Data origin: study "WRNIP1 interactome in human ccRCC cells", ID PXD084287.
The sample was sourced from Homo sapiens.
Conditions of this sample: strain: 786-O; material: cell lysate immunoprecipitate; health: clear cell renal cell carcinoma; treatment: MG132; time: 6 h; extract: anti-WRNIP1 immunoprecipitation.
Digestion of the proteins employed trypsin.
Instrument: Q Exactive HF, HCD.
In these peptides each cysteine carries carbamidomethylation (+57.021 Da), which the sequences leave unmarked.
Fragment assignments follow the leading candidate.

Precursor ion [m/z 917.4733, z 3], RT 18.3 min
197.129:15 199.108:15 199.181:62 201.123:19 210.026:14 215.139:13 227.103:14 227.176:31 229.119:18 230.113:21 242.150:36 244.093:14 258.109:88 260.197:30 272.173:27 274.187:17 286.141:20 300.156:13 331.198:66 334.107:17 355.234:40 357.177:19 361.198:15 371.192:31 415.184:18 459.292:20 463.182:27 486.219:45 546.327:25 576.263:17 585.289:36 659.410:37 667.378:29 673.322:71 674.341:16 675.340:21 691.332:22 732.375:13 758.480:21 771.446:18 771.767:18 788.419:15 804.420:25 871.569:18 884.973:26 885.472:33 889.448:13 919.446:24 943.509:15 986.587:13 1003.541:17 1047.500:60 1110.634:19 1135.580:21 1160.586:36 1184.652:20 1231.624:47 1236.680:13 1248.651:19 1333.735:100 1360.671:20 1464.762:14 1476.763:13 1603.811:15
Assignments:
ion	m/z
y3	331.198
y4	459.292
y5	546.327
y6	659.410
y7	758.480
y8	871.569
y9	986.587
y11	1236.680
y12	1333.735
y12++	667.378
y13	1464.762
b2	227.176
b3	355.234
a2	199.181
int(AEG)	258.109
int(GID)	286.141
int(EGI)	300.156
int(AEGI)	371.192
int(EGID)	415.184
int(PSYD)	463.182
int(PSYDL)	576.263
int(PSYDLV)	675.340
Top hit: ILQM[Oxidation]AEGIDIGEMPSYDLVLSKPSK (65%); or ILQMAEGIDIGEM[Oxidation]PSYDLVLSKPSK (30%)
The doubt is over which residue is modified.
From protein: NF-kappa-B-repressing factor (NKRF, O15226); Location: 4-28; Species: Homo sapiens